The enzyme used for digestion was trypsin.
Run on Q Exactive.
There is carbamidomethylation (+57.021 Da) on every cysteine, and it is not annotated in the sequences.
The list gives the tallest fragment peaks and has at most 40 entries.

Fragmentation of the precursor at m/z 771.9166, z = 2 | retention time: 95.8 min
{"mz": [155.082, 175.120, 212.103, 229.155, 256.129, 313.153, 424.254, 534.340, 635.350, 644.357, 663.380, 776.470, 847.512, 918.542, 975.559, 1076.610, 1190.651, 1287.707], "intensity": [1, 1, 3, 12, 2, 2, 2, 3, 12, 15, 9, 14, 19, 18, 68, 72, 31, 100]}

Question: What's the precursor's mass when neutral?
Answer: Result 1541.819 Da; calc: (m/z − 1.00728) × 2.

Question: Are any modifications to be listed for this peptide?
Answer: None to report.

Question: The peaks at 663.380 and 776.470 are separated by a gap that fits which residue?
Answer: Observed 113.090, residue mass 113.084, matched to leucine or isoleucine (L/I).

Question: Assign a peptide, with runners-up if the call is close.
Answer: GPTPNTGAALEFVLR, firm, 99%

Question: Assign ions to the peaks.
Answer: b(2) 155.082, y(1) 175.120, internal PN 212.103, b(3) 256.129, internal TPN 313.153, y(7)^2 424.254, y(4) 534.340, y(12)-H2O^2 635.350, y(12)^2 644.357, y(5) 663.380, y(6) 776.470, y(7) 847.512, y(8) 918.542, y(9) 975.559, y(10) 1076.610, y(11) 1190.651, y(12) 1287.707